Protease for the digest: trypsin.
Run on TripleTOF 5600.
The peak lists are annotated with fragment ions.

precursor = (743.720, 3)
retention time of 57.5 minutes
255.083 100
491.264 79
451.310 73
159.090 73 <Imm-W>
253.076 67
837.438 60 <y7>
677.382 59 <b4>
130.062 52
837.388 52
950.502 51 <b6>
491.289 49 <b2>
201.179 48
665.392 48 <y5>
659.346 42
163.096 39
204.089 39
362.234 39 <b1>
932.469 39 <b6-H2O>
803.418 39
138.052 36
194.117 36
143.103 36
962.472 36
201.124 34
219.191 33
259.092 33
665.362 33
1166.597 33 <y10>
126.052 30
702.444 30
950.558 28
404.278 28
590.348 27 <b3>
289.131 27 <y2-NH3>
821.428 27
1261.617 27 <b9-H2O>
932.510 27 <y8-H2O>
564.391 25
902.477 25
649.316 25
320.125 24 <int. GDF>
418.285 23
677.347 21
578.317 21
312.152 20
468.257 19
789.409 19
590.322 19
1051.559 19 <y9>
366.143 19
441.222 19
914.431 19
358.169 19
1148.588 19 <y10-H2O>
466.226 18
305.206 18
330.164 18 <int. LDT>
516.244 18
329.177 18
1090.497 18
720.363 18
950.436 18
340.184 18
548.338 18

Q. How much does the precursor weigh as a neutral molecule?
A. 2228.138 Da, obtained as 3 × (m/z − 1.00728).

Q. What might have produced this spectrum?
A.
1. [iTRAQ8plex]-GEVSWSLDTLGDFVIMR (very high)

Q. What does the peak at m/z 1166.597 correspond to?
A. That peak, m/z 1166.597, is y10: the last 10 residues (DTLGDFVIMR), charge 1+.

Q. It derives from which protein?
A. Glutamate--tRNA ligase, chloroplastic/mitochondrial (Ahy_B09g095484, A0A444XEB9), residues 226 to 242 (not unique: other genes encoding it, 1).